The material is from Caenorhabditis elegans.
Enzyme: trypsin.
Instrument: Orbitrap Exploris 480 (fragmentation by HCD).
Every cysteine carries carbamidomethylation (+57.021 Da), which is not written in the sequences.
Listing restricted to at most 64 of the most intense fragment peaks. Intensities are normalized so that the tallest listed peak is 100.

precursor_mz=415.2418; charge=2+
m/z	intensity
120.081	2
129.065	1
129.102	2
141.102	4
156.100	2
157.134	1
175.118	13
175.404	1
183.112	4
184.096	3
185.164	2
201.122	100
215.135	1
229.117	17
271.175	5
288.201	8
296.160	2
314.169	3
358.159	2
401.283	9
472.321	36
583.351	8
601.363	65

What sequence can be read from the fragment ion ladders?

At charge 2+, a precursor m/z of 415.2418 gives a neutral mass of 828.469 Da.

Reading from the C-terminal end, the y series starts at water plus a proton (19.018):
y1 175.118: +156.100 = R
y2 288.201: +113.083 = L/I
y3 401.283: +113.082 = L/I
y4 472.321: +71.038 = A
y5 601.363: +129.042 = E
Step from the last y ion to MH+: 228.11 = a gap, perhaps D + L/I, or E + V

b series | from N-terminus | start H+ (1.007):
b2 229.117: +228.110 = a gap, perhaps D + L/I, or E + V, or M + P
b3 358.159: +129.042 = E

Together the steps give [228.110]EALLR, with each open stretch written as its mass. Leu and Ile weigh the same, so both are written L.

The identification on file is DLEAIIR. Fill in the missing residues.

- DL: calculated 228.111, observed 228.110
Peptide mass: 828.471 Da (calculated).

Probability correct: 0.99
Marked peaks:
ion	m/z
y(1)	175.118
y(2)	288.201
y(3)	401.283
y(4)	472.321
y(5)	601.363
b(2)	229.117
b(3)	358.159
y(2)-NH3	271.175
y(5)-H2O	583.351
a(2)	201.122
LEA-H2O internal	296.160
LEA internal	314.169